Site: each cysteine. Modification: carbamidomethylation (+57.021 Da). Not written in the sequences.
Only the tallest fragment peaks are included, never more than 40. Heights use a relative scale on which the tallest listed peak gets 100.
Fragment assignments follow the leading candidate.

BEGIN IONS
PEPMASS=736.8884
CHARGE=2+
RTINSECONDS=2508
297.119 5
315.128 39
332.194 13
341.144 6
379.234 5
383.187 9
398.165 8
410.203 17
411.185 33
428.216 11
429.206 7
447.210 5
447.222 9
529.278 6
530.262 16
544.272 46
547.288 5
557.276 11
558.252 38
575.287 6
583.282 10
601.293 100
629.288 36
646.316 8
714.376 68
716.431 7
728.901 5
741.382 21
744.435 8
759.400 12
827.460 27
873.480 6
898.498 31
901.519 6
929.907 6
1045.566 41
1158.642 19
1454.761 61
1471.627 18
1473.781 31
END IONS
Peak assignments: 332.194 y4; 447.222 y5 +N[+0.9840]; 544.272 y6 +P; 601.293 y7 +G; 714.376 y8 +L; 827.460 y9 +L; 898.498 y10 +A; 1045.566 y11 +F; 1158.642 y12 +I; 315.128 b3 +QGE; 428.216 b4 +I; 575.287 b5 +F; 646.316 b6 +A; 759.400 b7 +L; 297.119 b3-18; 410.203 b4-18; 411.185 b4-17; 557.276 b5-18; 558.252 b5-17; 629.288 b6-17; 741.382 b7-18; 547.288 a5; 341.144 internal-PN[+0.9840]GA; 398.165 internal-PN[+0.9840]GAG
Putative peptide: QGEIFALLGPN[+0.9840]GAGK, probability 98%
Calculated mass: 1471.7671 Da | Precursor mass error: -3.3 ppm | Explained intensity: 75% | Organism: Caulobacter vibrioides | Neutral mass: 1471.762 Da

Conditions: Sample species: Caulobacter vibrioides NA1000. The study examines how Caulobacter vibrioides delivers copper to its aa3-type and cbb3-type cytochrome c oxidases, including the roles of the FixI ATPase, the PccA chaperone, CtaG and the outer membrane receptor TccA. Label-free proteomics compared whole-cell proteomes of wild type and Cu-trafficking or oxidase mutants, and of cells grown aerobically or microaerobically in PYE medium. Conditions of this sample: strain: NA1000; material: whole cells. The protease here was trypsin. Instrument for these spectra: timsTOF Pro.